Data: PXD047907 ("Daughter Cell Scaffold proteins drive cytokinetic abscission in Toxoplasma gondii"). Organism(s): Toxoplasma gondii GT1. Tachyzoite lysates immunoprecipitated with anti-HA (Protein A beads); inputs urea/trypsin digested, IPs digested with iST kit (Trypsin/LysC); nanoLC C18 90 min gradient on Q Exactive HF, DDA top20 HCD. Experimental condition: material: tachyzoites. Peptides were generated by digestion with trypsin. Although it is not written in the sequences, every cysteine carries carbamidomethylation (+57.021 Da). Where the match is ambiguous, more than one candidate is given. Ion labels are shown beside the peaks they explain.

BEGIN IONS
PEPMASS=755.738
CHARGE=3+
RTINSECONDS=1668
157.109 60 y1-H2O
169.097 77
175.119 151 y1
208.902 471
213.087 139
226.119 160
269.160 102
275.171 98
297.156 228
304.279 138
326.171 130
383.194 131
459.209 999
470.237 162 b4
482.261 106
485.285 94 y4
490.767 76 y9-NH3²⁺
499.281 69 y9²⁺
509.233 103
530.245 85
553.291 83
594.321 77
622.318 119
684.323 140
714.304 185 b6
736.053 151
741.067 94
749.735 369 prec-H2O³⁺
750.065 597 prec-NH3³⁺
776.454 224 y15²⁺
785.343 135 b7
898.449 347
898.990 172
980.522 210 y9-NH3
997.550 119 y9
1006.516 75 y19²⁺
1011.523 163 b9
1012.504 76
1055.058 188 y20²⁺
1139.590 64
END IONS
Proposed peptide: RPTDEDAILVSAPATSRPNVR [probable]
PTMs: none; Calculated mass: 2264.1873 Da; Protein: protein-serine/threonine phosphatase (TGGT1_270320, A0A125YP66); Residues whose order the peaks leave open: T3-D4, E5-D6, V10-A12, P13-R17, P18-V20